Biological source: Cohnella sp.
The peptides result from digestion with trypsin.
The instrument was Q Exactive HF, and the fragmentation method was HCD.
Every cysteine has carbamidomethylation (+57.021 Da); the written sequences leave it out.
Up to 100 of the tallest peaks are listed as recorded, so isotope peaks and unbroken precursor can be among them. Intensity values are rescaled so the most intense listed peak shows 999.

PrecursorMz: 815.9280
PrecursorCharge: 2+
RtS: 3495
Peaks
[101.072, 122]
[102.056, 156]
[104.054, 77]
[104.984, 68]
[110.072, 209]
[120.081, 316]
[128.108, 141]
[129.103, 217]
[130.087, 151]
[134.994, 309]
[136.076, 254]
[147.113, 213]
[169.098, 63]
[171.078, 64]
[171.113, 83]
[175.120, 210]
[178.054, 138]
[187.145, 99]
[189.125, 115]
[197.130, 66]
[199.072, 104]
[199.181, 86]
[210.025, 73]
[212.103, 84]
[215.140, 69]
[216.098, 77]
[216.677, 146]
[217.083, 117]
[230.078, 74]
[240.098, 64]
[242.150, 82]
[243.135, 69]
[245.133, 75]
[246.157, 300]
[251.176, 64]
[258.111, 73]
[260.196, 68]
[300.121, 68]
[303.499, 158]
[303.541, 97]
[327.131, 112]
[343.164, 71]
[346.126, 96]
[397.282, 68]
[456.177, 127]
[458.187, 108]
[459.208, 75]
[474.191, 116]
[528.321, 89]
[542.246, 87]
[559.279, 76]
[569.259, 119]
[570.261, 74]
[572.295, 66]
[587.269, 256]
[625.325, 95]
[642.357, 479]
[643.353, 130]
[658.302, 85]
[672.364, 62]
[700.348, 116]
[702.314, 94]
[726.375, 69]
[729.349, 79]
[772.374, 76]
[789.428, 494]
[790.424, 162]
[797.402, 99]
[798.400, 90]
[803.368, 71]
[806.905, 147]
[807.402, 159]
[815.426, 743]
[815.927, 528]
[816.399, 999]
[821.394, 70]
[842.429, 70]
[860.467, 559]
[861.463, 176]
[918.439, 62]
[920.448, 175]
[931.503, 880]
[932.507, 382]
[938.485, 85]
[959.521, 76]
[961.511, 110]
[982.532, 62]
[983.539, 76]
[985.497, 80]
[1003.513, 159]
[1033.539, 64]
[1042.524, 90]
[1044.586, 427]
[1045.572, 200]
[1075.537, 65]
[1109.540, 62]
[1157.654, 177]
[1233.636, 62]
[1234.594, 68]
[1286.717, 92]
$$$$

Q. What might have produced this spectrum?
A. GASEELIAAFPAIDAR (prob. 99%)

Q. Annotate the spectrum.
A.
931.503 → y9
860.467 → y8
815.927 → p²⁺
789.428 → y7
642.357 → y6
1044.586 → y10
932.507 → y9+i
120.081 → F immonium
246.157 → y2
587.269 → b6
175.120 → y1
861.463 → y8+i
102.056 → E immonium
456.177 → b5-H2O
101.072 → a2
569.259 → b6-H2O
217.083 → internal-SE
474.191 → b5
700.348 → b7
327.131 → b4-H2O
199.072 → internal-SE-H2O
346.126 → internal-SEE
625.325 → y6-NH3
1286.717 → y12
216.098 → b3
459.208 → internal-SEEL
570.261 → b6-H2O+i
842.429 → b9
215.140 → internal-EL-CO
243.135 → internal-EL
169.098 → internal-PA

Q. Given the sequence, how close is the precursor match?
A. Calculation gives m/z 815.9254, hence an error of +3.2 ppm.